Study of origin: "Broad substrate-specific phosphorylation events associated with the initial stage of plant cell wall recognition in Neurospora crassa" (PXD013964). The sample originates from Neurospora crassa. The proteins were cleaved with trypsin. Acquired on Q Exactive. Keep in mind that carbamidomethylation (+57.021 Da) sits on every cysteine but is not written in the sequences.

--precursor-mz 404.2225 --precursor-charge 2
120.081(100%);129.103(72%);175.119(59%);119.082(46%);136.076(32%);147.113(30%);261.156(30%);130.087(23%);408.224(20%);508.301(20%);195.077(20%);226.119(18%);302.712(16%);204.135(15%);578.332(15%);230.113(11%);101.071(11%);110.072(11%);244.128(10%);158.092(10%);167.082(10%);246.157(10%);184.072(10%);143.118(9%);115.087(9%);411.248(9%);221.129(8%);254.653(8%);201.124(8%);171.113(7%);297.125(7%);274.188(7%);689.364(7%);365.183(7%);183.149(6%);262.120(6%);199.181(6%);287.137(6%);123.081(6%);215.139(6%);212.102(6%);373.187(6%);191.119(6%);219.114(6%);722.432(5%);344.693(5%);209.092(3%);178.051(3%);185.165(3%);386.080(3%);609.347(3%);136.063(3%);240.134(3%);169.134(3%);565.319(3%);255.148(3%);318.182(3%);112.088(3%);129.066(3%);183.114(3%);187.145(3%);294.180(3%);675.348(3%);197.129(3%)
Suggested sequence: TQGLFNK
Certainty: 99%
Share of listed intensity explained: 42% | Protein: Formate dehydrogenase (fdh, Q07103) | Position in protein: 236-242 | Species: Neurospora crassa | Order not fixed by the main ion series: T1-Q2
Peaks accounted for:
120.081(100%) = immonium F;129.103(72%) = y1-H2O;175.119(59%) = unknown;119.082(46%) = unknown;136.076(32%) = unknown;147.113(30%) = y1;261.156(30%) = y2;130.087(23%) = y1-NH3;408.224(20%) = y3;508.301(20%) = unknown;195.077(20%) = unknown;226.119(18%) = unknown;302.712(16%) = unknown;204.135(15%) = unknown;578.332(15%) = y5;230.113(11%) = b2;101.071(11%) = immonium Q;110.072(11%) = unknown;244.128(10%) = y2-NH3;158.092(10%) = unknown;167.082(10%) = unknown;246.157(10%) = unknown;184.072(10%) = unknown;143.118(9%) = unknown;115.087(9%) = unknown;411.248(9%) = unknown;221.129(8%) = unknown;254.653(8%) = unknown;201.124(8%) = unknown;171.113(7%) = unknown;297.125(7%) = unknown;274.188(7%) = unknown;689.364(7%) = y6-NH3;365.183(7%) = unknown;183.149(6%) = unknown;262.120(6%) = unknown;199.181(6%) = unknown;287.137(6%) = b3;123.081(6%) = unknown;215.139(6%) = unknown;212.102(6%) = b2-H2O;373.187(6%) = unknown;191.119(6%) = unknown;219.114(6%) = unknown;722.432(5%) = unknown;344.693(5%) = unknown;209.092(3%) = unknown;178.051(3%) = unknown;185.165(3%) = unknown;386.080(3%) = unknown;609.347(3%) = unknown;136.063(3%) = unknown;240.134(3%) = unknown;169.134(3%) = unknown;565.319(3%) = unknown;255.148(3%) = unknown;318.182(3%) = int GLF;112.088(3%) = unknown;129.066(3%) = unknown;183.114(3%) = unknown;187.145(3%) = unknown;294.180(3%) = unknown;675.348(3%) = unknown;197.129(3%) = unknown